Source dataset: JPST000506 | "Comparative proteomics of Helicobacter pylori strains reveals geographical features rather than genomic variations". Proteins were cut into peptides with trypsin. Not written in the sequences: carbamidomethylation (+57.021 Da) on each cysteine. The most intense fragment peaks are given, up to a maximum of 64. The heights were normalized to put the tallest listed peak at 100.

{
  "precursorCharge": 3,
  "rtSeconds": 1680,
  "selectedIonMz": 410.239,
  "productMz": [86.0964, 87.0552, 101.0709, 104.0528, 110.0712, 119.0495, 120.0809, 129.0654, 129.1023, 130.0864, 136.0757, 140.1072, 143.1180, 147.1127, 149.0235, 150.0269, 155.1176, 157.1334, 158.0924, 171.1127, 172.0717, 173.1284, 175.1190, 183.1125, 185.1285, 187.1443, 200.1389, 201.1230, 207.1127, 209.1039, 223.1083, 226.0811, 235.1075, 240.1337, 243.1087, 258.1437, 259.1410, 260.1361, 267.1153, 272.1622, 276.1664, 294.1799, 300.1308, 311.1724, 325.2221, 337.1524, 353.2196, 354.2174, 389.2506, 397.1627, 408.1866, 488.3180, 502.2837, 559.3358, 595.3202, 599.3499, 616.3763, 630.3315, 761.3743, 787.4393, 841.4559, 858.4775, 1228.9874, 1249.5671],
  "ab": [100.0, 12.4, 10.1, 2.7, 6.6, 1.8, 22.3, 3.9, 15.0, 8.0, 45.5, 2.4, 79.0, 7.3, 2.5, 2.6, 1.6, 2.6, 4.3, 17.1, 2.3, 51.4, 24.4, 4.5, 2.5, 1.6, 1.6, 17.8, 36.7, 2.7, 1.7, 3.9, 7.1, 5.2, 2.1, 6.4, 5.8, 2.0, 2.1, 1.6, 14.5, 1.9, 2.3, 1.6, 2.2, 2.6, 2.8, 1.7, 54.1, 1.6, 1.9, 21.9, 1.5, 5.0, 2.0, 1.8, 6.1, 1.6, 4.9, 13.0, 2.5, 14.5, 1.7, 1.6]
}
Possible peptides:
- GLSLAGNQVLTR: 0.99
Chemical formula: C52H93N17O17 | Theoretical neutral mass: 1227.6935 Da | Intensity explained: 70% | Bond coverage: 9 of 11 | Protein's organism: Helicobacter pylori | Observed mass: 1227.695 Da
Assigned peaks:
| m/z | ion |
|---|---|
| 175.1190 | y1 |
| 276.1664 | y2 |
| 389.2506 | y3 |
| 488.3180 | y4 |
| 616.3763 | y5 |
| 787.4393 | y7 |
| 858.4775 | y8 |
| 171.1127 | b2 |
| 258.1437 | b3 |
| 158.0924 | y1-NH3 |
| 259.1410 | y2-NH3 |
| 599.3499 | y5-NH3 |
| 841.4559 | y8-NH3 |
| 240.1337 | b3-H2O |
| 353.2196 | b4-H2O |
| 595.3202 | b7-H2O |
| 143.1180 | a2 |
| 129.0654 | int AG |
| 157.1334 | int LA-CO |
| 172.0717 | int GN |
| 173.1284 | int LS-CO |
| 183.1125 | int LS-H2O |
| 185.1285 | int LA |
| 201.1230 | int LS |
| 243.1087 | int NQ |
| 272.1622 | int SLA |
| 300.1308 | int GNQ |
| 86.0964 | immonium L/I |
| 87.0552 | immonium N |
| 101.0709 | immonium Q |